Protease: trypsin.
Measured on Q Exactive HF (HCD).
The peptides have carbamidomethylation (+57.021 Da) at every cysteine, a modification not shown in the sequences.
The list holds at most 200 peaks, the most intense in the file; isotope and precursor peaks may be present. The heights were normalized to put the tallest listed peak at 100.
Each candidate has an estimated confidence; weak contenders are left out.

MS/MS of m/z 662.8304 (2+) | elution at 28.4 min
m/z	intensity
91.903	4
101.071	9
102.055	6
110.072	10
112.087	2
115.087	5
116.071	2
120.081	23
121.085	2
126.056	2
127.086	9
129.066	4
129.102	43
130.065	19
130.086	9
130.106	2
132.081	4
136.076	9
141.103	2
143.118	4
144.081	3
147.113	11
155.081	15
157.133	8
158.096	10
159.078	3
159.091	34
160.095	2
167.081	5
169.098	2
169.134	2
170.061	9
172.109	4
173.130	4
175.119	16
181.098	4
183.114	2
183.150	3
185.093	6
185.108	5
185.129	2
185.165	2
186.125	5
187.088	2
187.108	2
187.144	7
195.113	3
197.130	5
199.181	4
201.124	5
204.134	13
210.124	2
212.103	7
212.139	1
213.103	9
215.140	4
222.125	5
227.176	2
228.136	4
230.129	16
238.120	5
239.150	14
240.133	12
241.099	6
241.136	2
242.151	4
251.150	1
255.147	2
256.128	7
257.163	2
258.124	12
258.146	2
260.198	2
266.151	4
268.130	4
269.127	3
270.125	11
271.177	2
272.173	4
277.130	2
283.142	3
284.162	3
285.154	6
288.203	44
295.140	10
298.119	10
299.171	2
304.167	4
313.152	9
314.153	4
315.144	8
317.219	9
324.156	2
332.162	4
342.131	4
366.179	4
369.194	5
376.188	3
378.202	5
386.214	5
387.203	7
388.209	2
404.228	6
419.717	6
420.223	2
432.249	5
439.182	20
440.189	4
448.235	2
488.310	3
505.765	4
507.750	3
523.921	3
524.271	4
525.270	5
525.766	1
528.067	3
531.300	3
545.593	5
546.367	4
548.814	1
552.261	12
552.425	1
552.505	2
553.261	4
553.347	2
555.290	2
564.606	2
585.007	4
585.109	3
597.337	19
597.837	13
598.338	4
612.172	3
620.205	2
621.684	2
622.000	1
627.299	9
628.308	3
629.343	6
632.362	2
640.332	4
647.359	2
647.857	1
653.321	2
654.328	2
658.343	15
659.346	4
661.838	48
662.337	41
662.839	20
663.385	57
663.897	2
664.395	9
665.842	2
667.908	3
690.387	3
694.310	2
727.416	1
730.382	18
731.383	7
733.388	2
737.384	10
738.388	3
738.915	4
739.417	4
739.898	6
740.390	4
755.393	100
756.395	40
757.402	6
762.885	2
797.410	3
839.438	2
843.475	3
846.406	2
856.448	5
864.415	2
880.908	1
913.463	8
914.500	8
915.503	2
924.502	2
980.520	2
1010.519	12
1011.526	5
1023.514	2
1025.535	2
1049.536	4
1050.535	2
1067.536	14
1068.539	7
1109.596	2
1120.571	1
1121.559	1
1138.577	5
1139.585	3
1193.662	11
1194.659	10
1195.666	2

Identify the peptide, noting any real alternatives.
{"WAGPGTPPEDIGK": "confident, 99%"}

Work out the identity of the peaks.
y1+ (147.113); y2+ (204.134); y3+ (317.219); y4+ (432.249); y6+ (658.343); y7+ (755.393); y7++ (378.202); y8+ (856.448); y9+ (913.463); y10+ (1010.519); y10++ (505.765); y11+ (1067.536); y12+ (1138.577); b2+ (258.124); b3+ (315.144); y1-H2O+ (129.102); y1-NH3+ (130.086); y2-H2O+ (186.125); y2-NH3+ (187.108); y6-H2O+ (640.332); y7-H2O+ (737.384); y7-H2O++ (369.194); y8-H2O++ (419.717); y9-H2O++ (448.235); y11-H2O+ (1049.536); y11-H2O++ (525.270); y12-H2O+ (1120.571); y12-NH3+ (1121.559); b6-H2O+ (552.261); a2+ (230.129); precursor-NH3++ (654.328); int GPG (212.103); int PGT-H2O (238.120); int PGT (256.128); int AGPG (283.142); int GPGT (313.152); int PPE (324.156); int PED (342.131); int PPED (439.182); imm(E) (102.055); imm(W) (159.091); y1-H2O+ iso1 (130.106); imm(W) iso1 (160.095); int GPGT iso1 (314.153); y8-H2O++ iso1 (420.223); int PPED iso1 (440.189); b6-H2O+ iso1 (553.261); y6+ iso1 (659.346); y7-H2O+ iso1 (738.388); y7+ iso1 (756.395); y7+ iso2 (757.402); y10+ iso1 (1011.526); y11-H2O+ iso1 (1050.535); y11+ iso1 (1068.539); y12+ iso1 (1139.585)

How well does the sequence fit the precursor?
Theory gives m/z 662.8302; the error is then +0.2 ppm.